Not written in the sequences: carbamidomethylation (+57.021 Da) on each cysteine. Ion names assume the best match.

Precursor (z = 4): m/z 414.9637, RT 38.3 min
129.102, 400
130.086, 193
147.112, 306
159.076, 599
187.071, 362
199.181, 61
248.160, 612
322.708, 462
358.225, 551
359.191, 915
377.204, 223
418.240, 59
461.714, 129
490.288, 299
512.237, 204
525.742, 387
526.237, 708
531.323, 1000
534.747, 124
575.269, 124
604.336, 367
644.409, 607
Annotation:
147.112 → y1 +K
248.160 → y2 +T
377.204 → y3 +E
490.288 → y4 +I
534.747 → b9^2
129.102 → y1-H2O
130.086 → y1-NH3
359.191 → y3-H2O
461.714 → b8-NH3^2
525.742 → b9-H2O^2
526.237 → b9-NH3^2
575.269 → b10-H2O^2
159.076 → internal GE-CO
187.071 → internal GE
Top hit: QYKNPHNGEVIETK - strong
Modifications: none; Molecular formula: C72H113N21O24; Error: -0.6 ppm; Backbone bonds with an ion: 5 of 13; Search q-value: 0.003; Neutral mass: 1655.826 Da

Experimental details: The sample was sourced from Pseudomonas putida KT2440. Sample conditions: strain: PaW85 (KT2440 isogenic); material: whole cells; genotype: wild type; medium: M9 glucose + casamino acids; time: mid-log phase. Protease: trypsin. Spectrometer: LTQ Orbitrap XL.